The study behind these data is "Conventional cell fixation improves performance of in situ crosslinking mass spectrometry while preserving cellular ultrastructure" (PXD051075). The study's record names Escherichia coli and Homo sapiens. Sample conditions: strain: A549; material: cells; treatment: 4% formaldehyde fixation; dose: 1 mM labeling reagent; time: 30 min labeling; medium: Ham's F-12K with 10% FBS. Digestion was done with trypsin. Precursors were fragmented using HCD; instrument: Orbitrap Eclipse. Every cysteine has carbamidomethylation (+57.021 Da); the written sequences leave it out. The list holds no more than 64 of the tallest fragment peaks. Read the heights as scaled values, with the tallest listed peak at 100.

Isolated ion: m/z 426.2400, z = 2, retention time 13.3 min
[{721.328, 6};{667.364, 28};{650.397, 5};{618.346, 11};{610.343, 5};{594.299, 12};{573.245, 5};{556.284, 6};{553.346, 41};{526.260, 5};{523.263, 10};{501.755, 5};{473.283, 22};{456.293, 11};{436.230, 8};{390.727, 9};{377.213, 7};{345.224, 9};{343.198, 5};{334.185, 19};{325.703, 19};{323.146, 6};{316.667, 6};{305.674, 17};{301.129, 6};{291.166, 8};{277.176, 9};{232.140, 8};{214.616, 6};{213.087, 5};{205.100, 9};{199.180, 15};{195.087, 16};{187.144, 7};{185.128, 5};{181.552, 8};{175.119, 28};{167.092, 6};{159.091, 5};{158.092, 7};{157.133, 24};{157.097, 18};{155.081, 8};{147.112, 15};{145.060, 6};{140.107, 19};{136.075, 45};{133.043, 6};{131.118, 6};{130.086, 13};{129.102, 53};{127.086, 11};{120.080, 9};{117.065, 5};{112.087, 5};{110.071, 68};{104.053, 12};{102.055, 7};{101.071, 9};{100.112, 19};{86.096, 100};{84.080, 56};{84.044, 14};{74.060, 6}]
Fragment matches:
| m/z | ion |
|---|---|
| 175.12 | y1 |
| 456.29 | y3 |
| 553.35 | y4 |
| 277.18 | y4^2 |
| 650.40 | y5 |
| 325.70 | y5^2 |
| 145.06 | b2 |
| 158.09 | y1-17 |
| 117.07 | a2 |
| 112.09 | Imm-R-17 |
Rank 1: SGGPPPK(prop)R
P(correct): 40%
Precursor neutral mass: 850.465 Da